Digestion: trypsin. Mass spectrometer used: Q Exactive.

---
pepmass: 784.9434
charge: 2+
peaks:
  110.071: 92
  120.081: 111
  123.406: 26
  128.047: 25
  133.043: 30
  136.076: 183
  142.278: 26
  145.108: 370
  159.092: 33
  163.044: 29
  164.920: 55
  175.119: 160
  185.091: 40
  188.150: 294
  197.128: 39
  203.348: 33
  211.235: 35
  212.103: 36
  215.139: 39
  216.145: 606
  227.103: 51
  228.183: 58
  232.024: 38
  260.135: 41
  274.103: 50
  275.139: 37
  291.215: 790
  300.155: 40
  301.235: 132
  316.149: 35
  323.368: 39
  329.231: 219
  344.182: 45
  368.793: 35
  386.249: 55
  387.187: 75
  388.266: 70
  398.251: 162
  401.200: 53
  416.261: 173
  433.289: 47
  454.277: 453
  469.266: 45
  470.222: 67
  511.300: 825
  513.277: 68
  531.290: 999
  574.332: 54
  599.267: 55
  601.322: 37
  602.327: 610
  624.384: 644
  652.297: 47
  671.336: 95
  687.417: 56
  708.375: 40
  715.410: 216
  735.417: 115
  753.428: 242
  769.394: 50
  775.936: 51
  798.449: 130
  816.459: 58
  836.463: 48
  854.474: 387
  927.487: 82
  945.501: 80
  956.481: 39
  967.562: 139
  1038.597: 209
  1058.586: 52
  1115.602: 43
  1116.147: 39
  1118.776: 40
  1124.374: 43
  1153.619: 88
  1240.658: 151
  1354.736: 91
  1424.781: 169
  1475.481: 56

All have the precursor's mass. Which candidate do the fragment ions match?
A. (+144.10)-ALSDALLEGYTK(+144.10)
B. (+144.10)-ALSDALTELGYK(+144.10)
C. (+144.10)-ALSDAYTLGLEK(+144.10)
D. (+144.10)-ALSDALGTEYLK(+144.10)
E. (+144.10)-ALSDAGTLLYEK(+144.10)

B. Matched b and y fragment ions: 12 for A, 20 for B, 10 for C, 12 for D and 10 for E.

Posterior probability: 0.99
What each peak is: 291.215 -> y1 | 454.277 -> y2 | 511.300 -> y3 | 624.384 -> y4 | 753.428 -> y5 | 854.474 -> y6 | 967.562 -> y7 | 1038.597 -> y8 | 1153.619 -> y9 | 1240.658 -> y10 | 216.145 -> b1 | 329.231 -> b2 | 416.261 -> b3 | 531.290 -> b4 | 602.327 -> b5 | 715.410 -> b6 | 816.459 -> b7 | 945.501 -> b8 | 1058.586 -> b9 | 1115.602 -> b10 | 735.417 -> y5-H2O | 836.463 -> y6-H2O | 398.251 -> b3-H2O | 513.277 -> b4-H2O | 798.449 -> b7-H2O | 927.487 -> b8-H2O | 188.150 -> a1 | 301.235 -> a2 | 388.266 -> a3 | 574.332 -> a5 | 687.417 -> a6 | 775.936 -> precursor-H2O²⁺ | 197.128 -> internal LT-H2O | 215.139 -> internal LT | 274.103 -> internal SDA | 300.155 -> internal DAL | 316.149 -> internal LSD | 344.182 -> internal LTE | 387.187 -> internal LSDA | 401.200 -> internal DALT | 136.076 -> Y immonium | 145.108 -> tag ion